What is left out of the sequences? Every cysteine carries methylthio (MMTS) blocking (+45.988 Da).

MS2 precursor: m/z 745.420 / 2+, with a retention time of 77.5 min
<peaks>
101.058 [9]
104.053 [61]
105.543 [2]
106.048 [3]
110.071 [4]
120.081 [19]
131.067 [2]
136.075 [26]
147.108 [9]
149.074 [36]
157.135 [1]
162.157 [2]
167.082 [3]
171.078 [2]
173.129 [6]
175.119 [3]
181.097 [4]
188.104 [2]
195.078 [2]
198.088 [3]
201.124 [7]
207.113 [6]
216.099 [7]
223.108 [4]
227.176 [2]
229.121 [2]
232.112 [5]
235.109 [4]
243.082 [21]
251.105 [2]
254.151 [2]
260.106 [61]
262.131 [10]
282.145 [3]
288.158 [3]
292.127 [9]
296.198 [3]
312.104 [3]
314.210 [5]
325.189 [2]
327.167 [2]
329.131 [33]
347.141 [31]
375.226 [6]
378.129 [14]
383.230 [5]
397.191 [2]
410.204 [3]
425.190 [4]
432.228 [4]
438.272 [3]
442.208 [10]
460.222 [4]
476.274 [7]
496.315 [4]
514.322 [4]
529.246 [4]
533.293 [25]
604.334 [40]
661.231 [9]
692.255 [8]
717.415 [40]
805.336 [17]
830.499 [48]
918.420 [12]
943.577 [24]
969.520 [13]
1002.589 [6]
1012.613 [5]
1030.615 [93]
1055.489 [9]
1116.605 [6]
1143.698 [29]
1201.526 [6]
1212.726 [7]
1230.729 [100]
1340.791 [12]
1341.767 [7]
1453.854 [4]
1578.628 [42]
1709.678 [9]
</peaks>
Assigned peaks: 104.053 [imm. M], 173.129 [internal-SI-CO], 188.104 [internal-QS-CO], 198.088 [internal-QS-H2O], 201.124 [internal-SI], 216.099 [internal-QS], 227.176 [internal-IL], 232.112 [a2], 243.082 [b2-NH3], 260.106 [b2], 288.158 [internal-SIS], 296.198 [internal-ISI-H2O], 314.210 [internal-ISI], 329.131 [b3-H2O], 347.141 [b3], 375.226 [y3], 432.228 [a4], 442.208 [b4-H2O], 460.222 [b4], 476.274 [y4], 529.246 [b5-H2O], 533.293 [y5], 604.334 [y6], 717.415 [y7], 830.499 [y8], 943.577 [y9], 1012.613 [y10-H2O], 1030.615 [y10], 1143.698 [y11], 1212.726 [y12-H2O], 1230.729 [y12], 1340.791 [y13-H2O], 1341.767 [y13-NH3]
Sequence: MQSISILLAGTLDK [0.99]
Formula: C65H116N16O21S | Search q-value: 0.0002

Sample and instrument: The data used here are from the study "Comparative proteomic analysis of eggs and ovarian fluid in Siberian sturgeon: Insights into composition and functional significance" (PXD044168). Source organism: Acipenser baerii. Comparative proteomic study of eggs and ovarian fluid collected from the same five hormonally stimulated Siberian sturgeon females in the spawning season. The aim was to characterise the protein composition of both materials and identify differentially abundant proteins and their functions. Digestion was done with trypsin. Mass spectrometer: Orbitrap Exploris 480.